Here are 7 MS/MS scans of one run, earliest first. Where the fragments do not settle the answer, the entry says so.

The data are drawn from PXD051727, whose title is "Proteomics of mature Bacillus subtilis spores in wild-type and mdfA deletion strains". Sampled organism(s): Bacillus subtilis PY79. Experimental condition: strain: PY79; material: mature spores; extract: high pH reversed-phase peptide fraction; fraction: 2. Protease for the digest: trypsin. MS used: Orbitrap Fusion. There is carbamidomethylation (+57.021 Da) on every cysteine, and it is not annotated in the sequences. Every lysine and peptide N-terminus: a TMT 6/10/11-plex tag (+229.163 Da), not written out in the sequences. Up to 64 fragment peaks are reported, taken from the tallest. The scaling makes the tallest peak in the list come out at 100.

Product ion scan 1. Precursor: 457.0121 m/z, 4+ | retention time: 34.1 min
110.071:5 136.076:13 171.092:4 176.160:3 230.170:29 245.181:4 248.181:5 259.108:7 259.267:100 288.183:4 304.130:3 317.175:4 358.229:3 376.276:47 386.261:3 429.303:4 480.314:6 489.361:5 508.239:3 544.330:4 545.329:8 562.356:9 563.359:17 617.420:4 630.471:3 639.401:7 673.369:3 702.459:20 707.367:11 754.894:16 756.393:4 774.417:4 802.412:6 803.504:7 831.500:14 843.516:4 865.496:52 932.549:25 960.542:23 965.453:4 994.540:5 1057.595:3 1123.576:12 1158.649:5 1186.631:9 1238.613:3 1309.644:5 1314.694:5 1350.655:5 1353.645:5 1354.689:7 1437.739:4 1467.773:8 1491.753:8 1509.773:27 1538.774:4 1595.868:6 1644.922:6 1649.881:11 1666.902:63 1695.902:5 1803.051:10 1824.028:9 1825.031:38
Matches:
1) KDEEPEQIK with a sodium ion in place of a proton (+21.982 Da); the site is not settled | 0.90
Source protein: NADH dehydrogenase-like protein YumB (yumB, O05267)
Organism: Bacillus subtilis
Fragment annotation:
230.170,tag ion
245.181,y2^2
376.276,y1
489.361,y2
617.420,y3
702.459,b2
803.504,a3
831.500,b3
865.496,y5
932.549,a4
960.542,b4
994.540,y6
1057.595,b5
1123.576,y7
1238.613,y8
1825.031,precursor

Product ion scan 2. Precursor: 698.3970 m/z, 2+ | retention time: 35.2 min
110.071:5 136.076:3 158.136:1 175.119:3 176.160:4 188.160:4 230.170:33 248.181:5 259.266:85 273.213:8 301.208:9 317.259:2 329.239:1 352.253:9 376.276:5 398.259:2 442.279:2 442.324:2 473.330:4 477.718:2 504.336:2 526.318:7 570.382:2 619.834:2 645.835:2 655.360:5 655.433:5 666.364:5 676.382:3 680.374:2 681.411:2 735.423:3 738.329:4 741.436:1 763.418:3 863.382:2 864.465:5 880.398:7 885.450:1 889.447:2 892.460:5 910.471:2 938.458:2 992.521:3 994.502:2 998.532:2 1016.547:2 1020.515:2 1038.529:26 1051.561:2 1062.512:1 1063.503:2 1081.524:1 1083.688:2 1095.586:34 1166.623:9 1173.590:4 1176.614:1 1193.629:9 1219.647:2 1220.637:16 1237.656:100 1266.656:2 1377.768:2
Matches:
1) APLTEEQK with a sodium ion in place of a proton (+21.982 Da); the site is not settled | 0.90
Source protein: Spore coat protein I (cotI, O34656)
Organism: Bacillus subtilis
Fragment annotation:
230.170,tag ion
273.213,a1
301.208,b1
376.276,y1
398.259,b2
504.336,y2
655.360,y3
741.436,b5
864.465,a6
885.450,y5
892.460,b6
992.521,a7
998.532,y6
1020.515,b7
1095.586,y7

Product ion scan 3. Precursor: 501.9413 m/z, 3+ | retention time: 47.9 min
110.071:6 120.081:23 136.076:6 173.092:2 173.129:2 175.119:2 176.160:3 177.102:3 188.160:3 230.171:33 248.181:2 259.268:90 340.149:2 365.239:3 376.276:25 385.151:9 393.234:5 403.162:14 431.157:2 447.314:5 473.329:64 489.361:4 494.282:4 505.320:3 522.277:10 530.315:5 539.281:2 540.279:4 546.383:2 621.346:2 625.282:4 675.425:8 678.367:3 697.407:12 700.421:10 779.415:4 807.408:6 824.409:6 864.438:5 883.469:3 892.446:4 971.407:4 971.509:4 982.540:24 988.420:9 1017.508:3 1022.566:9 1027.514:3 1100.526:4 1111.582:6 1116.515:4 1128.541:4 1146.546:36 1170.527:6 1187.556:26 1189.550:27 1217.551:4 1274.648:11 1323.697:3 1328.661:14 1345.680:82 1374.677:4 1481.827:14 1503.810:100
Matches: unassigned

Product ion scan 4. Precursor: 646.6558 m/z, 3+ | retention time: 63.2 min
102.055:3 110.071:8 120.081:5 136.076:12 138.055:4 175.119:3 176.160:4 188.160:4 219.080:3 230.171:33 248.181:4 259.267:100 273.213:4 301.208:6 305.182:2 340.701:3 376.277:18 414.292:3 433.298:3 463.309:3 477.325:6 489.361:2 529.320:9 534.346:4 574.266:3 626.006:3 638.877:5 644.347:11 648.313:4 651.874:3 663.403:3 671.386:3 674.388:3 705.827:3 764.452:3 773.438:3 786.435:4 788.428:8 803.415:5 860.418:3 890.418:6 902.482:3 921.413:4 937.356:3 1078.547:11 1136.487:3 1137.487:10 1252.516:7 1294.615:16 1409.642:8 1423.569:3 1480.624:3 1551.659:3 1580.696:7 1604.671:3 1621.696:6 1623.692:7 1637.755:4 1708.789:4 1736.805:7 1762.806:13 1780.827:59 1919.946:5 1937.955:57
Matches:
1) ALDDSEYETWTK + a sodium ion in place of a proton (+21.982 Da) (site open) | 0.90
Source protein: Spore coat protein S (cotS, P46914)
Organism: Bacillus subtilis
Fragment annotation:
102.055,immonium E
136.076,immonium Y
230.171,tag ion
273.213,a1
301.208,b1
376.277,y1
414.292,b2
477.325,y2
529.320,b3
644.347,b4
663.403,y3
764.452,y4
860.418,b6
1078.547,y6
1294.615,y8
1409.642,y9
1637.755,y11
1937.955,precursor

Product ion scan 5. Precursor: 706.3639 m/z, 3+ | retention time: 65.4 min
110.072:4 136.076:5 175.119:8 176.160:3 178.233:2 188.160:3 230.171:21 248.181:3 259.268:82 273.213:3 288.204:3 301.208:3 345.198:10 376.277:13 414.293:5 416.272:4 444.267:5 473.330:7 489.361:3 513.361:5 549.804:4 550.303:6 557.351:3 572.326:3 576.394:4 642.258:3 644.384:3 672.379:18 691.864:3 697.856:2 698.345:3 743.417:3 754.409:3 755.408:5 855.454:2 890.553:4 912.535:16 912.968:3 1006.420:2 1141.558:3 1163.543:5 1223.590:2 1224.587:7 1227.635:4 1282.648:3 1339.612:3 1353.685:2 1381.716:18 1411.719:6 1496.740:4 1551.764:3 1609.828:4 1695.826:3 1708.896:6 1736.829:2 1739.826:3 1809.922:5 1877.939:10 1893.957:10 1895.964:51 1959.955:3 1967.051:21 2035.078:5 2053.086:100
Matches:
1) DVLDAM[+15.9949]EADSNISLK with a sodium ion in place of a proton (+21.982 Da); the site is not settled | 0.40
2) something unlisted | 0.60
Fragment annotation:
230.171,tag ion
345.198,b1
376.277,y1
416.272,a2
444.267,b2
489.361,y2
549.804,y8^2
557.351,b3
576.394,y3
644.384,a4
672.379,b4
743.417,b5
890.553,y6
1163.543,b9-CH4SO
1227.635,y9
1381.716,y11-CH4SO
1496.740,y12-CH4SO
1609.828,y13-CH4SO
1708.896,y14-CH4SO

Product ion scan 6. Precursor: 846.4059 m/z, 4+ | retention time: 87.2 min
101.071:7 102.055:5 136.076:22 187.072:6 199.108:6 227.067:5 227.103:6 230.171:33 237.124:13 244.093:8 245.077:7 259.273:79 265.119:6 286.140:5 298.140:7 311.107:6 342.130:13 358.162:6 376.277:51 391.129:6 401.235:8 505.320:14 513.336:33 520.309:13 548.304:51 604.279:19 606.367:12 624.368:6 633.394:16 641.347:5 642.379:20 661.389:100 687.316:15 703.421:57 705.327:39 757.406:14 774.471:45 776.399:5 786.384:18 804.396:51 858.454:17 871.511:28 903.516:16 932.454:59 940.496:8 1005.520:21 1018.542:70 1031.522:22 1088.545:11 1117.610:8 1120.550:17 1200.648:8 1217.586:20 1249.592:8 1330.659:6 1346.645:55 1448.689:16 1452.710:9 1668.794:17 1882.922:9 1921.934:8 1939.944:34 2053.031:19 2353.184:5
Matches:
1) GGGFLIEDVTYDQM[+15.9949]YTPEDFTDEHK as its M+1 isotope | 0.98
Mods: oxidation on M14
Source protein: Probable acyl-CoA dehydrogenase (fadE, O32176)
Organism: Bacillus subtilis
Fragment annotation:
101.071,immonium Q
102.055,immonium E
136.076,immonium Y
199.108,int TP
227.067,int ED-H2O
227.103,int PE
230.171,tag ion
237.124,int TY-CO
244.093,int DQ
245.077,int ED
265.119,int TY
311.107,int M[+15.9949]Y
342.130,int PED
358.162,int IED
376.277,y1
391.129,int DQM[+15.9949]
401.235,b3
513.336,y2
520.309,a4
548.304,b4
624.368,y3-H2O
633.394,a5
642.379,y3
661.389,b5
757.406,y4
774.471,b6
858.454,y5
903.516,b7
1005.520,y6
1018.542,b8
1117.610,b9
1120.550,y7
1200.648,b10-H2O
1249.592,y8
1346.645,y9

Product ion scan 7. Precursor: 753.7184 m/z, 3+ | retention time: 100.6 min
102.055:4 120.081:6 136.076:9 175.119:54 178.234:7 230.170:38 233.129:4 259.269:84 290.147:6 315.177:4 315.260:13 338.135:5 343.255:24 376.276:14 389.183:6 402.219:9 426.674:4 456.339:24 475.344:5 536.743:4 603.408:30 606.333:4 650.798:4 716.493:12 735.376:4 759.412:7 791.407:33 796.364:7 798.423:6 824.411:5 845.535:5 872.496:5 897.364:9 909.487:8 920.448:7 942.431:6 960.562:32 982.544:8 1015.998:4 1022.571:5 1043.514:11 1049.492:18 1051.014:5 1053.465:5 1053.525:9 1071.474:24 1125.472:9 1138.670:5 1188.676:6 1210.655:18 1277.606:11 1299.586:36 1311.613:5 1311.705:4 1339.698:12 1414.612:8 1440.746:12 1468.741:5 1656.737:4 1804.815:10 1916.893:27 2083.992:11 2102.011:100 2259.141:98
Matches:
1) LLFIEDIDEEPYQIDR with a sodium ion in place of a proton (+21.982 Da) (unlocalised) | 0.90
Source protein: Probable murein peptide carboxypeptidase (ykfA, O34851)
Organism: Bacillus subtilis
Fragment annotation:
102.055,immonium E
120.081,immonium F
136.076,immonium Y
175.119,y1
230.170,tag ion
290.147,y2
315.260,a1
343.255,b1
389.183,int PYQ
456.339,b2
603.408,b3
716.493,b4
791.407,y6
845.535,b5
920.448,y7
982.544,b6
1049.492,y8
1210.655,b8
1277.606,y10
1311.705,a9
1339.698,b9
1414.612,y11
1440.746,a10
1468.741,b10
1656.737,y13
1916.893,y15
2259.141,precursor